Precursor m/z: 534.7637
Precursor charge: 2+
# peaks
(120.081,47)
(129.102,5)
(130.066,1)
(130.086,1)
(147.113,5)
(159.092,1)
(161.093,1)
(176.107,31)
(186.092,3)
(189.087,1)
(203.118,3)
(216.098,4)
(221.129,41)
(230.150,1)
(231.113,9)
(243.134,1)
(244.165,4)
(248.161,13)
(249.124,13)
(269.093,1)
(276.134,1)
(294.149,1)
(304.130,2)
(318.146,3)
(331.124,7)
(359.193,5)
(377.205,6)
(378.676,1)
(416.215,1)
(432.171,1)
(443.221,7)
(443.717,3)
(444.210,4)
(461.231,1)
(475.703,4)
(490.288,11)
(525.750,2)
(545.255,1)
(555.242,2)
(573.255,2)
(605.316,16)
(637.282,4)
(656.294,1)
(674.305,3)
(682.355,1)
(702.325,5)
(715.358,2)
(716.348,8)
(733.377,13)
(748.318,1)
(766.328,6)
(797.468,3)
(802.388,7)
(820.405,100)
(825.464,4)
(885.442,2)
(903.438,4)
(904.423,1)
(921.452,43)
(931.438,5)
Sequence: FTSQDLETK, 99%
Modifications: none
Bonds covered: 8 of 8
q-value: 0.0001
Species: Trichoplusia ni
Measured neutral mass: 1067.513 Da
Stretches of unproven order: none
Ion assignments:
m/z 120.081: imm F
m/z 129.102: y_1-H2O
m/z 130.086: y_1-NH3
m/z 147.113: y_1
m/z 161.093: internal-TS-CO
m/z 189.087: internal-TS
m/z 216.098: internal-SQ
m/z 221.129: a_2
m/z 230.150: y_2-H2O
m/z 231.113: b_2-H2O
m/z 243.134: internal-LE
m/z 248.161: y_2
m/z 249.124: b_2
m/z 318.146: b_3-H2O
m/z 331.124: internal-SQD
m/z 359.193: y_3-H2O
m/z 377.205: y_3
m/z 432.171: internal-TSQD
m/z 444.210: internal-SQDL
m/z 461.231: y_8++
m/z 490.288: y_4
m/z 605.316: y_5
m/z 715.358: y_6-H2O
m/z 716.348: y_6-NH3
m/z 733.377: y_6
m/z 802.388: y_7-H2O
m/z 820.405: y_7
m/z 903.438: y_8-H2O
m/z 921.452: y_8

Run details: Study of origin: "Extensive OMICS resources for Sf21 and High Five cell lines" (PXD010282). The study covers Spodoptera frugiperda and Trichoplusia ni. Recorded for this sample: strain: High Five; material: cells; extract: tryptic peptides, high pH reversed-phase prefractionated; method: MaxQuant Andromeda peak list, HCD FTMS. Proteins were digested with trypsin. Peaks come from MaxQuant's processed lists, in which most multiply charged fragments are given as 1+.